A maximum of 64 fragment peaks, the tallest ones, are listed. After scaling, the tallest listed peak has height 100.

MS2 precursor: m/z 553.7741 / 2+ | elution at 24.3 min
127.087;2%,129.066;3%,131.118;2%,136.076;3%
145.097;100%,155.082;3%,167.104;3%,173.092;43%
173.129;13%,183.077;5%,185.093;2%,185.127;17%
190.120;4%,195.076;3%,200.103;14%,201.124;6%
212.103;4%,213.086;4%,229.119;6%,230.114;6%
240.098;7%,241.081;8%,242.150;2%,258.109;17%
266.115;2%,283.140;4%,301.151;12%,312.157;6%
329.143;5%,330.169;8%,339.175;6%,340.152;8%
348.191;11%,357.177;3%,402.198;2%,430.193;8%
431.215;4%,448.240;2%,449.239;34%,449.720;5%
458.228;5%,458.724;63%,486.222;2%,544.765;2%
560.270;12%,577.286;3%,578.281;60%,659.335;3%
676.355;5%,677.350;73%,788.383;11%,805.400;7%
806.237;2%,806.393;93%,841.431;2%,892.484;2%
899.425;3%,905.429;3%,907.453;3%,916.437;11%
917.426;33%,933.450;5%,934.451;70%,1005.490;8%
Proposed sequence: TAQEVETYR[+10.0083] (almost certain)
PTMs: a heavy SILAC label on R9 | Elemental formula: C40[13C]6H73N9[15N]4O18 | Backbone bonds with an ion: 8 of 8 | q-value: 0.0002 | Neutral mass: 1105.534 Da | Residues the ladder does not order: none
Labelled peaks:
- y1, 185.13
- y2, 348.19
- y3, 449.24
- y4, 578.28
- y5, 677.35
- y5²⁺, 339.18
- y6, 806.39
- y7, 934.45
- y8, 1005.49
- b2, 173.09
- b3, 301.15
- b4, 430.19
- y4-H2O, 560.27
- y5-H2O, 659.34
- y5-H2O²⁺, 330.17
- y6-H2O, 788.38
- y7-H2O, 916.44
- y7-NH3, 917.43
- y7-H2O²⁺, 458.72
- b2-H2O, 155.08
- b3-H2O, 283.14
- a2, 145.10
- a4, 402.20
- precursor-H2O²⁺, 544.77
- internal AQ, 200.10
- internal EV-CO, 201.12
- internal EV, 229.12
- internal QE-CO, 230.11
- internal QE-H2O, 240.10
- internal QE, 258.11
- internal QEV, 357.18
- internal QEVE, 486.22
- imm(Y), 136.08

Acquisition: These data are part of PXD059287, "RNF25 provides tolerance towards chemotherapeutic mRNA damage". Species sampled: Homo sapiens. Conditions of this sample: strain: HAP1; material: cells; dose: 5 µM; time: 4 hours; extract: diGly (ubiquitin remnant) peptide enrichment. Proteolysis was carried out with trypsin. Instrument = Q Exactive Plus; fragmentation = HCD.